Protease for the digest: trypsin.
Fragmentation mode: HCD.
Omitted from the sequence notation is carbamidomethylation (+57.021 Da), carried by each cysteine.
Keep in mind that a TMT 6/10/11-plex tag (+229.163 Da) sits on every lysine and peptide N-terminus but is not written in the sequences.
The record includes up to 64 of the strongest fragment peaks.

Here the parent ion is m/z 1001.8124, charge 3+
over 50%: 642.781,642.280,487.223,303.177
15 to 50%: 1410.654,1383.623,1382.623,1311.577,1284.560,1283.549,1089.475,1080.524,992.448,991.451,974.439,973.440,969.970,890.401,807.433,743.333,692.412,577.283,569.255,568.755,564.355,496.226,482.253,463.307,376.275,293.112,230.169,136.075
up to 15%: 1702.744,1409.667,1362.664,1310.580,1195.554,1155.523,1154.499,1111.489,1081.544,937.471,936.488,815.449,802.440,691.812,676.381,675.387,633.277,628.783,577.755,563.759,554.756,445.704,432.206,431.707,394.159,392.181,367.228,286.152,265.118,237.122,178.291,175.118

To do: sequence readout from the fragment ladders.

With a charge of 3+, the precursor at m/z 1001.8124 amounts to 3002.415 Da as a neutral molecule.

Series: y; read from: C-terminus; start: water plus a proton (19.018):
y1 376.275: +357.257 = K(+229.16)
y2 463.307: +87.032 = S
y3 564.355: +101.048 = T
y4 692.412: +128.057 = Q
y5 807.433: +115.021 = D
y6 936.488: +129.055 = E
y8 1080.524: +144.036 = perhaps G + S (order unknown)
y9 1195.554: +115.030 = D
y10 1310.580: +115.026 = D
y11 1409.667: +99.087 = V
The gap from the last y ion to the whole peptide (MH+) is 1593.76, which corresponds to unidentified residues

Series: b; read from: N-terminus; start: a proton (1.007):
b1 367.228: +366.221 = H with the terminal +229.16
b2 482.253: +115.025 = D
b3 642.280: +160.027 = C(+57.02)
b4 743.333: +101.053 = T
b5 890.401: +147.068 = F
b6 991.451: +101.050 = T
b7 1154.499: +163.048 = Y
b8 1283.549: +129.050 = E
b9 1382.623: +99.074 = V

Across the two ladders, b 1382.623 to the complement of y 1409.667: 212.14 = perhaps L/I + V (order unknown)

Sequence with mass gaps: HDCTFTYEV<gap 212.14>VDD<gap 144.036>EDQTSK.

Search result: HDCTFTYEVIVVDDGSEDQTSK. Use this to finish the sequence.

212.14: IV, 212.152 by calculation
144.036: GS, 144.053 by calculation
Whole peptide: calculated 3002.422 Da, measured 3002.415.

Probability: 99%
Annotated peaks: {"Y immonium": 136.075, "intact tag": 230.169, "int(TY-CO)": 237.122, "int(TY)": 265.118, "int(YE)": 293.112, "b1": 367.228, "y1": 376.275, "int(YEV)": 392.181, "int(TYE)": 394.159, "b5(2+)": 445.704, "y2": 463.307, "b2": 482.253, "b6-H2O(2+)": 487.223, "b6(2+)": 496.226, "y3": 564.355, "b7-H2O(2+)": 568.755, "b7-H2O(2+) isotope": 569.255, "b7(2+)": 577.755, "b8-H2O(2+)": 633.277, "b3": 642.280, "y4-NH3": 675.387, "b9(2+)": 691.812, "y4": 692.412, "b4": 743.333, "y5": 807.433, "b5": 890.401, "y6": 936.488, "b6-H2O": 973.440, "b6-H2O isotope": 974.439, "b6": 991.451, "b6 isotope": 992.448, "y8": 1080.524, "b7": 1154.499, "y9": 1195.554, "b8": 1283.549, "b8 isotope": 1284.560, "y10": 1310.580, "y10 isotope": 1311.577, "b9": 1382.623, "b9 isotope": 1383.623, "y11": 1409.667}